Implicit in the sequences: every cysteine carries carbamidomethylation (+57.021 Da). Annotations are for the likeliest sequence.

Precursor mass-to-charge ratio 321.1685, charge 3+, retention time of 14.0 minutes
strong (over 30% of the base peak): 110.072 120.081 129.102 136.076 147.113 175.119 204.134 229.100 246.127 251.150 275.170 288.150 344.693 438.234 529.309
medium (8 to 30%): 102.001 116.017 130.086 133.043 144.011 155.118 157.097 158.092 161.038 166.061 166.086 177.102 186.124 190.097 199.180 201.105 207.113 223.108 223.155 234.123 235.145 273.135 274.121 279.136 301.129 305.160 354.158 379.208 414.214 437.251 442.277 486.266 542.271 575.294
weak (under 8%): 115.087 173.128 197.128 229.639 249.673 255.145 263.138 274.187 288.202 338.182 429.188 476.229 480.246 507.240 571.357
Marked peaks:
m/z 136.08: Imm-Y
m/z 110.07: Imm-H
m/z 288.15: y5^2+
m/z 129.10: y1-H2O
m/z 246.13: a2
m/z 438.23: y4
m/z 204.13: y2
m/z 344.69: y6^2+
m/z 275.17: y3
m/z 147.11: y1
m/z 251.15: int IH
m/z 575.29: y5
m/z 130.09: y1-NH3
m/z 133.04: a1
m/z 301.13: int HY
m/z 186.12: y2-H2O
m/z 223.16: int IH-CO
m/z 274.12: b2
m/z 273.14: int HY-CO
m/z 414.21: int IHY
m/z 429.19: int HYAG
Peptide call: CIIHYAGK
Estimated confidence: 99%
Mods: only the fixed ones
Theoretical neutral mass: 960.4851 Da
Precursor mass error: -1.5 ppm
Intensity explained: 54%
Bonds covered: 6 of 7
Observed mass: 960.484 Da
Cleavage: one end was not made by the enzyme

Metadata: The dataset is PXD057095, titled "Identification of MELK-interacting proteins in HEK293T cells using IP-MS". Sampled organism(s): Homo sapiens. Experimental condition: strain: HEK293T; material: cell lysate; extract: anti-FLAG immunoprecipitate, 3×FLAG peptide eluate; time: 48 h after transfection. The protein sample was treated with trypsin for digestion. The measurements used Q Exactive HF as the mass spectrometer and HCD for fragmentation.